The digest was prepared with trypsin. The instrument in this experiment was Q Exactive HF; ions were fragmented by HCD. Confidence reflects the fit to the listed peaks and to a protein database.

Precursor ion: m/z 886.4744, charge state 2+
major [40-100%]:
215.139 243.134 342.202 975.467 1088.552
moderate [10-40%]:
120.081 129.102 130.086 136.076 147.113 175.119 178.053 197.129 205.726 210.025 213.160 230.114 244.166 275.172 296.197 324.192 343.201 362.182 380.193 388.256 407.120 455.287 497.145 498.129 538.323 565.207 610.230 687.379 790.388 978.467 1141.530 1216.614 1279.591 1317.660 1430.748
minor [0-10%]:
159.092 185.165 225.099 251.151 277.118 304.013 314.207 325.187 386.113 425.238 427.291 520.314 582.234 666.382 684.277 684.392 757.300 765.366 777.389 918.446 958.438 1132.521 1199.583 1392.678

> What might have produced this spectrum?
EIVLTQIGQCGNQIGAK (very high)

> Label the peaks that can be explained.
147.11: y1; 275.17: y3; 388.26: y4; 687.38: y7; 790.39: y8; 918.45: y9; 975.47: y10; 1088.55: y11; 1216.61: y12; 1317.66: y13; 1430.75: y14; 243.13: b2; 342.20: b3; 455.29: b4; 684.39: b6; 129.10: y1-H2O; 130.09: y1-NH3; 958.44: y10-NH3; 1199.58: y12-NH3; 324.19: b3-H2O; 538.32: b5-H2O; 666.38: b6-H2O; 215.14: a2; 314.21: a3; 427.29: a4; 185.17: internal IV-CO; 213.16: internal IV; 230.11: internal TQ

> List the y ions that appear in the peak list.
y1, y3, y4, y7, y8, y9, y10, y11, y12, y13 and y14.

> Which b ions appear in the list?
b2, b3, b4 and b6.